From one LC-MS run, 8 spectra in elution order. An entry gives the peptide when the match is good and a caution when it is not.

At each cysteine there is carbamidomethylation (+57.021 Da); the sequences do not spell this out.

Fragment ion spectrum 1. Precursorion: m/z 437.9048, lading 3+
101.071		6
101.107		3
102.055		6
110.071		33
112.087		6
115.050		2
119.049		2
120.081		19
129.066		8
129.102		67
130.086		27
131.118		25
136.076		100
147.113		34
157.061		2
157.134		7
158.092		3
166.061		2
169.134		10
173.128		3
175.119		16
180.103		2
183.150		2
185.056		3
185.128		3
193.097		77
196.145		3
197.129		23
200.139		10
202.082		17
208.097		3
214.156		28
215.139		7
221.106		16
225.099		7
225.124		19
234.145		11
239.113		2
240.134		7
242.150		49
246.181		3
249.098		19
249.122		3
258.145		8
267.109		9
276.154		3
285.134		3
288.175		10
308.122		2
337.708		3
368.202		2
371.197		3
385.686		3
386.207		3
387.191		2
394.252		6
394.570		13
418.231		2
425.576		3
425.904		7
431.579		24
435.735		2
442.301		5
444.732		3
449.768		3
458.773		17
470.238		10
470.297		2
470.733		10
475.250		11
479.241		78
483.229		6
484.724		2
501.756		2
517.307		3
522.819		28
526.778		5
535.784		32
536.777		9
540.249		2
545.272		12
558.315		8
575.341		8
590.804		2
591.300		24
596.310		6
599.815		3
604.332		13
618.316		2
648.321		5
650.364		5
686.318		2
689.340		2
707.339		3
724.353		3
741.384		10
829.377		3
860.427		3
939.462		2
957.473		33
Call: IQIPNRDGPSSK
Probability correct: 99%
Protein match: K Homology domain-containing protein (vgln-1, Q17832)
Matched peaks:
147.11  y1
234.15  y2
418.23  y4
475.25  y5
860.43  y8
957.47  y9
479.24  y9^2
535.78  y10^2
599.82  y11^2
242.15  b2
129.10  y1-H2O
130.09  y1-NH3
939.46  y9-H2O
470.24  y9-H2O^2
470.73  y9-NH3^2
526.78  y10-H2O^2
590.80  y11-H2O^2
591.30  y11-NH3^2
225.12  b2-NH3
214.16  a2
368.20  internal PNR
483.23  internal PNRD
540.25  internal PNRDG
101.07  imm(Q)
101.11  imm(K)
112.09  imm(R-NH3)

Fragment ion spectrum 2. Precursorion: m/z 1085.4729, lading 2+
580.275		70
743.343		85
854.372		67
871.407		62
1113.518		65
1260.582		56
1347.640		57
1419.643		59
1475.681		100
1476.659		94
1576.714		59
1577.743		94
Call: SSSCTATGASFEIQYGTGSMK
Probability correct: 90%
Protein match: Aspartic protease 3 (asp-3, P55956)
Matched peaks:
580.28  y6
743.34  y7
871.41  y8
1113.52  y10
1260.58  y11
1347.64  y12
1475.68  y14
1576.71  y15
854.37  y8-NH3

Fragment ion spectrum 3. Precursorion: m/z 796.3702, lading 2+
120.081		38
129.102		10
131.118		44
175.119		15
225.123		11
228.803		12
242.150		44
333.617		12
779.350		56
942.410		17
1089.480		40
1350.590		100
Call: LQGGFFYQTTCNR
Probability correct: 90%
Protein match: DnaJ homolog dnj-10 (dnj-10, Q8TA83)
Matched peaks:
175.12  y1
779.35  y6
942.41  y7
1089.48  y8
1350.59  y11
242.15  b2
225.12  b2-NH3
120.08  imm(F)

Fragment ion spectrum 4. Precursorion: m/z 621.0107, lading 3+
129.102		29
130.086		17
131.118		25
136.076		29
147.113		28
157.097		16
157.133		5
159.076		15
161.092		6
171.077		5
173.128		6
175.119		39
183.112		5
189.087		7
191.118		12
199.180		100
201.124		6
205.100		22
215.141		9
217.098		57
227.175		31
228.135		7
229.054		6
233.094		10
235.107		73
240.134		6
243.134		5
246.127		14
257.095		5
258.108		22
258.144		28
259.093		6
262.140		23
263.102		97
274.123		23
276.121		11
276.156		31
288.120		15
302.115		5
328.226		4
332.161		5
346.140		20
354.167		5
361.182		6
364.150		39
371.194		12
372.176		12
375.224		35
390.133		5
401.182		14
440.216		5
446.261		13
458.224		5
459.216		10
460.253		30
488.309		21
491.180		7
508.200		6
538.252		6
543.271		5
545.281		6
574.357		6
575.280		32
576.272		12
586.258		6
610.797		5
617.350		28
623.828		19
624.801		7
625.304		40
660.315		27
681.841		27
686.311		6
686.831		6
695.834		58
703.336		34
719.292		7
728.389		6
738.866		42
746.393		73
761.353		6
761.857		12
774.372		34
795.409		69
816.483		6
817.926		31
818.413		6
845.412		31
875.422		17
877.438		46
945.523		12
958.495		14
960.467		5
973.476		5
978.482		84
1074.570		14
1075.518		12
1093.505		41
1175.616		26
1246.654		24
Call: IITSSLATEEELKAIDK
Probability correct: 99%
Protein match: Probable pyruvate dehydrogenase E1 component subunit alpha, mitochondrial (pdha-1, P52899)
Matched peaks:
147.11  y1
262.14  y2
375.22  y3
446.26  y4
574.36  y5
816.48  y7
945.52  y8
1074.57  y9
1175.62  y10
1246.65  y11
623.83  y11^2
817.93  y15^2
227.18  b2
328.23  b3
129.10  y1-H2O
130.09  y1-NH3
199.18  a2
Further peaks fit a co-eluting peptide: VKADRDESSPYAAMLAAQDVADR [z=4] - y1 175.12, y3 361.18, y4 460.25, y5 575.28, y6 703.34, y7 774.37, y8 845.41, y9 958.50

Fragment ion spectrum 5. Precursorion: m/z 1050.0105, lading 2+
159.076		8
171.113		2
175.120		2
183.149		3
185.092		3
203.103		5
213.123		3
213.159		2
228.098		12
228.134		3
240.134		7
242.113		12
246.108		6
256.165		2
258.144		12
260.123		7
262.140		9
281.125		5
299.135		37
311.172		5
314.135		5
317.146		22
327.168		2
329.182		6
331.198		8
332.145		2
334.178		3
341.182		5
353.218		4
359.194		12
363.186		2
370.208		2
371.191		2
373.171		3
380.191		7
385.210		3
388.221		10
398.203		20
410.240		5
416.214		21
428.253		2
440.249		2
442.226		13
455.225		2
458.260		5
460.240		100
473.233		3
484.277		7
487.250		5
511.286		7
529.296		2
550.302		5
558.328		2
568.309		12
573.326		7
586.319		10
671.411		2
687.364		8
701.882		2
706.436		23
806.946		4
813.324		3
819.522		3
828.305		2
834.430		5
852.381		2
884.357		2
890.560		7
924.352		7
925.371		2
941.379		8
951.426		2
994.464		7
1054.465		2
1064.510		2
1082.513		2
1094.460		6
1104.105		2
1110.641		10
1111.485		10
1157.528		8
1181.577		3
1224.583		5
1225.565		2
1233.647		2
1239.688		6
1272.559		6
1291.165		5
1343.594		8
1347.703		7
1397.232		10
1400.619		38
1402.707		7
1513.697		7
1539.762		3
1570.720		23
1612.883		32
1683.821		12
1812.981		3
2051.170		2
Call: SASAVLGIGADYCFNIPTDK
Probability correct: 99%
Protein match: Glutamate decarboxylase 1 (unc-25, G5EDB7)
Matched peaks:
262.14  y2
363.19  y3
460.24  y4
573.33  y5
687.36  y6
834.43  y7
994.46  y8
1157.53  y9
1272.56  y10
1343.59  y11
1400.62  y12
1513.70  y13
1570.72  y14
159.08  b2
246.11  b3
317.15  b4
416.21  b5
529.30  b6
586.32  b7
442.23  y4-H2O
228.10  b3-H2O
299.14  b4-H2O
398.20  b5-H2O
511.29  b6-H2O
568.31  b7-H2O
388.22  a5
558.33  a7
171.11  internal AV
213.16  internal VL
228.13  internal NI
240.13  internal SAV-H2O
258.14  internal SAV
314.14  internal PTD
329.18  internal ASAV

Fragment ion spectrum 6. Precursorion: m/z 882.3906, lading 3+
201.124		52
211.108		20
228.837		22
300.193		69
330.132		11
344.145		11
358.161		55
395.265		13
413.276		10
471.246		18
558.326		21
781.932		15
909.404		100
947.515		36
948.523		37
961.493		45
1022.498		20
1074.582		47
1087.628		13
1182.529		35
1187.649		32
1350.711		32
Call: VDDLMSMQNANLMCLPENYQMK
Probability correct: 60%
Other candidates: none of these, probability 40%
Matched peaks:
909.40  y7
1022.50  y8
1182.53  y9
330.13  b3
344.15  internal DDL
Further peaks fit a co-eluting peptide: SIVLYIITDGKNELGK [z=2] - b2 201.12, b3 300.19, b4 413.28, y9 961.49, y10 1074.58

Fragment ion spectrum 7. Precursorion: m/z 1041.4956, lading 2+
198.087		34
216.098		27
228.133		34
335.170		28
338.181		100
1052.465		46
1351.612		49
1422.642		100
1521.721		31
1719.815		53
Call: GSAFPTVAEAVQENLDDYR
Probability correct: 90%
Protein match: Sec1 family domain-containing protein 1 (sly-1, Q20364)
Matched peaks:
338.18  y2
1052.47  y8
1351.61  y11
1422.64  y12
1521.72  y13
1719.82  y15
216.10  b3
198.09  b3-H2O
228.13  internal VQ

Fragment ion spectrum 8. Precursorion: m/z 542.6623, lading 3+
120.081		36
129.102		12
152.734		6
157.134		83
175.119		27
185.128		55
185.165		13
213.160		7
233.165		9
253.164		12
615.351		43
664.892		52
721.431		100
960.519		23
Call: ALLVLRPEELGFLR
Probability correct: 90%
Protein match: ATP-dependent RNA helicase (B0511.6, O61815)
Matched peaks:
175.12  y1
960.52  y8
615.35  y10^2
664.89  y11^2
721.43  y12^2
185.13  b2
157.13  a2
185.17  internal LV-CO
213.16  internal LV
120.08  imm(F)

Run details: In terms of species, the sample is from Caenorhabditis elegans. The sample: material: whole animals, neuronal proteins labelled by TurboID; genotype: pan-neuronal pkc-1(A160E) gain of function; pan-neuronal TurboID; time: young adult; extract: streptavidin-enriched proteins, total peptides. Proteolysis: trypsin. These are HCD spectra acquired on Q Exactive HF.